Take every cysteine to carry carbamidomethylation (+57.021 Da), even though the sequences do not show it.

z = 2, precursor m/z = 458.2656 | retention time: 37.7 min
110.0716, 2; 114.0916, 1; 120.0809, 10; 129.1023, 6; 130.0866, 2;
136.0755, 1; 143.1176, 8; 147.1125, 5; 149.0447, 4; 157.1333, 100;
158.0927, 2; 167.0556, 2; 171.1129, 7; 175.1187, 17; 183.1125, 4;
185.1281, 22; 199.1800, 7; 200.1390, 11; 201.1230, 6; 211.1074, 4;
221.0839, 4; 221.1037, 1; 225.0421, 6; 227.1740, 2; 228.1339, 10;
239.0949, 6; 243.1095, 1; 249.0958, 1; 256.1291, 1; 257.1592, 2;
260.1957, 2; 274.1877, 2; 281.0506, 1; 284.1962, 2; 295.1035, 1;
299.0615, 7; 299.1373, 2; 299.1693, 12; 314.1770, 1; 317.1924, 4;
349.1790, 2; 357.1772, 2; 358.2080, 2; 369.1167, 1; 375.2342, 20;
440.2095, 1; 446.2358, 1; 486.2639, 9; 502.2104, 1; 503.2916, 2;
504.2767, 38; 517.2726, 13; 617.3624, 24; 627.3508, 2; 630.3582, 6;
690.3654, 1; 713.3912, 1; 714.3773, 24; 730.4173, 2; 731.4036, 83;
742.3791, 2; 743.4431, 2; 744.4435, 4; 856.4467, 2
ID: AINLQ(+0.98)TVR
Assignment confidence: 99%
Could also be: nothing close
Mods: deamidation on Q5
Elemental formula: C39H70N12O13
Monoisotopic mass: 914.5185 Da
Mass error: -2.1 ppm
Matched intensity: 73%
Backbone bonds with an ion: 6 of 7
Protein: Mucolipin-3 (MCOLN3, Q8TDD5)
Location: 224-231
Residues whose order the peaks leave open: A1-I2
Marked peaks: [(157.1333, "a2+"), (731.4036, "y6+"), (504.2767, "y4+"), (714.3773, "y6-NH3+"), (617.3624, "y5+"), (185.1281, "b2+"), (375.2342, "y3+"), (175.1187, "y1+"), (299.1693, "b3+"), (200.1390, "internal-IN-CO"), (228.1339, "internal-IN"), (486.2639, "y4-H2O+"), (201.1230, "internal-TV"), (183.1125, "internal-TV-H2O"), (158.0927, "y1-NH3+"), (274.1877, "y2+"), (357.1772, "internal-NLQ(+0.98)"), (358.2080, "y3-NH3+"), (257.1592, "y2-NH3+"), (713.3912, "y6-H2O+")]

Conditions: The sample was sourced from Homo sapiens. Peptides were produced with trypsin as the protease. Tandem mass spectra were obtained by HCD.